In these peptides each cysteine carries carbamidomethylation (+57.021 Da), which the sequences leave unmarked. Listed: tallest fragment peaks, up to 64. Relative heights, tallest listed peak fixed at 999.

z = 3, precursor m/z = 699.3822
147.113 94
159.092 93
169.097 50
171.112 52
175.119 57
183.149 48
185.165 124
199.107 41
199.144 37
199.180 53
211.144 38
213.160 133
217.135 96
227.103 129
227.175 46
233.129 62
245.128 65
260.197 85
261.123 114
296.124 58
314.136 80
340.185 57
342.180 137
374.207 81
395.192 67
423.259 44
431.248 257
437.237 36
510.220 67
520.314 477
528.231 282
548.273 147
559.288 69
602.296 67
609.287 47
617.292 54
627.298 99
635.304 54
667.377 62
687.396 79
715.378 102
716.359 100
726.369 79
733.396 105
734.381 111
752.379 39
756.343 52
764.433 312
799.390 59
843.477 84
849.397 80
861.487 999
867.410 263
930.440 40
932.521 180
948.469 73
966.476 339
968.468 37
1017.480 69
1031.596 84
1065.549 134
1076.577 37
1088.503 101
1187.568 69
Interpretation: EPLPESVDVVVAPPFPYLK
Match probability: 99%
Modified residues: none; Elemental formula: C101H154N20O28; Theoretical neutral mass: 2095.1241 Da; Mass error: +0.3 ppm; Measured neutral mass: 2095.125 Da; Residues the ladder does not order: E1-P2, E5-V7
Peak annotations:
861.487  y7
520.314  y4
966.476  b9
764.433  y6
528.231  internal-PESVD
867.410  b8
431.248  y7²⁺
932.521  y8
548.273  b5-H2O
342.180  internal-PPF
1065.549  b10
227.103  b2
261.123  internal-PY
734.381  b7-H2O
715.378  internal-PPFPYL
627.298  internal-PESVDV
217.135  internal-PF-CO
147.113  y1
260.197  y2
1031.596  y9
374.207  y6-NH3²⁺
314.136  internal-PES
849.397  b8-H2O
948.469  b9-H2O
602.296  internal-PPFPY
245.128  internal-PF
233.129  internal-PY-CO
667.377  y5
296.124  internal-PES-H2O
340.185  b3
635.304  b6-H2O
171.112  internal-VA
169.097  internal-AP
183.149  internal-PL-CO
423.259  y3
199.107  a2
752.379  b7
211.144  internal-PL
199.144  internal-VV
437.237  b4

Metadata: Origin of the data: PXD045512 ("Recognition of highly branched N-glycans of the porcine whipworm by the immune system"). organism=Trichuris suis. Protease used: trypsin. Analysis was carried out on Q Exactive.